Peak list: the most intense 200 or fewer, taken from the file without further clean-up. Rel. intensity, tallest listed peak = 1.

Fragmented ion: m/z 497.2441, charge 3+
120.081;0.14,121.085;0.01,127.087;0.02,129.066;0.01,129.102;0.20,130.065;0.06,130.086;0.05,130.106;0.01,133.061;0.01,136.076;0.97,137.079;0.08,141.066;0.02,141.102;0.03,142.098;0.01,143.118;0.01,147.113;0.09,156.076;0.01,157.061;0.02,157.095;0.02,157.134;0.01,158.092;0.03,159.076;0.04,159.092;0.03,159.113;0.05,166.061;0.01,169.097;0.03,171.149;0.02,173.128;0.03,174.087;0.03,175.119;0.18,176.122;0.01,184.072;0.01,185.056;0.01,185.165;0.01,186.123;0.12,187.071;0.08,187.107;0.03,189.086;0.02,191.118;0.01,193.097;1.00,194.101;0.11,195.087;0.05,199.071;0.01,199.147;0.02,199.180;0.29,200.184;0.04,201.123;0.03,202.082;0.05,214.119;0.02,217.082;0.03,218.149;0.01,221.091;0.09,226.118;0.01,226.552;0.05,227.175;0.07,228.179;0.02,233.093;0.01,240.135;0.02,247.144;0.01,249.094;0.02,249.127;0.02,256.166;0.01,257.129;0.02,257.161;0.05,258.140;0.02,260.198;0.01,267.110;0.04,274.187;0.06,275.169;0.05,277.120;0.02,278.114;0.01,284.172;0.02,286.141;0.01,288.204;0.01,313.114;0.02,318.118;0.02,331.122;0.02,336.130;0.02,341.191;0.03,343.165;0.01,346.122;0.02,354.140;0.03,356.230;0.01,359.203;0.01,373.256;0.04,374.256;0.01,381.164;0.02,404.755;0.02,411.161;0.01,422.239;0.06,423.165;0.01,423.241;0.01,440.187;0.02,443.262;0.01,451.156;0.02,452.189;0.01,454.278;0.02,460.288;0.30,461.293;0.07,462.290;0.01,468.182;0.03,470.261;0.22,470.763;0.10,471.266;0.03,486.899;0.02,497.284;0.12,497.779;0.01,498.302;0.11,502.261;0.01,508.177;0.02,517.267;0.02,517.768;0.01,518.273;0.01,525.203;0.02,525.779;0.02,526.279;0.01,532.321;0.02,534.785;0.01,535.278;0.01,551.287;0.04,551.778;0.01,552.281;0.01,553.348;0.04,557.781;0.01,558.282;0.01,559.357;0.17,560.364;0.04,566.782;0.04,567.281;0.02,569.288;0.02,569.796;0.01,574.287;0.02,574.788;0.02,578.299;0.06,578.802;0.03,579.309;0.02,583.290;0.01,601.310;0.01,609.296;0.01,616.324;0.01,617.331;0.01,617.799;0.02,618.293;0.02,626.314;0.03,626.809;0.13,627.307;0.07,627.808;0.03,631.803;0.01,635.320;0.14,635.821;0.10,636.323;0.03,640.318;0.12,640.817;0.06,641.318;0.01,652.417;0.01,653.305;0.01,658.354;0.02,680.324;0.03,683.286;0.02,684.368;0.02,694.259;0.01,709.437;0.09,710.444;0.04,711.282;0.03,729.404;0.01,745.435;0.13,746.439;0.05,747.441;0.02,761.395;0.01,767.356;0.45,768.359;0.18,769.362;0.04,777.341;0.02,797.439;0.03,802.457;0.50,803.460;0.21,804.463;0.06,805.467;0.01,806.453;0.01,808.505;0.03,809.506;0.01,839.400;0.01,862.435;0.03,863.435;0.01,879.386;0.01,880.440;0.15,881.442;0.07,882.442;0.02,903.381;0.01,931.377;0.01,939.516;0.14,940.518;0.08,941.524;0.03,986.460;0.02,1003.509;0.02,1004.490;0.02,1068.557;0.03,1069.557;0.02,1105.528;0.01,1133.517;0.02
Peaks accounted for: y1 +R (175.119), y2 +V (274.187), y3 +V (373.256), y4 +S (460.288), y5 +V (559.357), y6 +W (745.435), y7 +G (802.457), y8 +H (939.516), y8 2+ (470.261), y9 +E (1068.557), y9 2+ (534.785), y10 2+ +S (578.299), y11 2+ +N (635.320), b2 +GY (221.091), b8 (931.377), y1-NH3 (158.092), y2-NH3 (257.161), y3-NH3 (356.230), y4-NH3 (443.262), y9-H2O 2+ (525.779), y10-H2O 2+ (569.288), y11-H2O 2+ (626.314), y11-NH3 2+ (626.809), a2 (193.097), internal VS-CO (159.113), internal VS-H2O (169.097), internal NS-CO (174.087), internal NS-H2O (184.072), internal VS (187.107), internal SE-CO (189.086), internal HG (195.087), internal SE-H2O (199.071), internal NS (202.082), internal SE (217.082), internal EH (267.110), internal YN (278.114), internal NSE-H2O (313.114), internal NSE (331.122), internal SEH-H2O (336.130), internal SEH (354.140), internal HGW (381.164), internal SEHG (411.161), internal NSEH (468.182), imm. Y (136.076), imm. W (159.092), imm. Y M+1 (137.079), y1 M+1 (176.122), a2 M+1 (194.101), y4 M+1 (461.293), y8 2+ M+1 (470.763), y8 2+ M+2 (471.266), y9-H2O 2+ M+1 (526.279), y5 M+1 (560.364), y10 2+ M+1 (578.802), y10 2+ M+2 (579.309), y11-NH3 2+ M+1 (627.307), y11-NH3 2+ M+2 (627.808), y11 2+ M+1 (635.821), y11 2+ M+2 (636.323), y6 M+1 (746.439), y6 M+2 (747.441), y7 M+1 (803.460), y7 M+2 (804.463), y7 M+3 (805.467), y8 M+1 (940.518), y8 M+2 (941.524), y9 M+1 (1069.557)
Likeliest peptide: GYNSEHGWVSVVR - 0.99
Modified residues: none
Formula: C66H96N20O20
Calculated monoisotopic mass: 1488.7110 Da
Precursor mass error: -0.3 ppm
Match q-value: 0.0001
From protein: Transcriptional regulator (Ferpe_0437, H9UAN4)
Protein's organism: Fervidobacterium pennivorans
Measured neutral mass: 1488.710 Da
Order not shown by the fragments: G1-Y2
Probable co-eluting peptide: ILSEEFGAK, 2+, precursor 497.27. Ions: y1 (147.113), y2 (218.149), b2 (227.175), y3 (275.169), y4 (422.239), y6 (680.324), y7 (767.356), y8 (880.440)

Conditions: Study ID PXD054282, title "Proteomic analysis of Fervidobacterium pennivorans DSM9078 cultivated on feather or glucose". This sample is of Fervidobacterium pennivorans DSM 9078 origin. Sample details: strain: DSM 9078; genome: CP003260. Digested with trypsin. The instrument in this experiment was Orbitrap Exploris 480.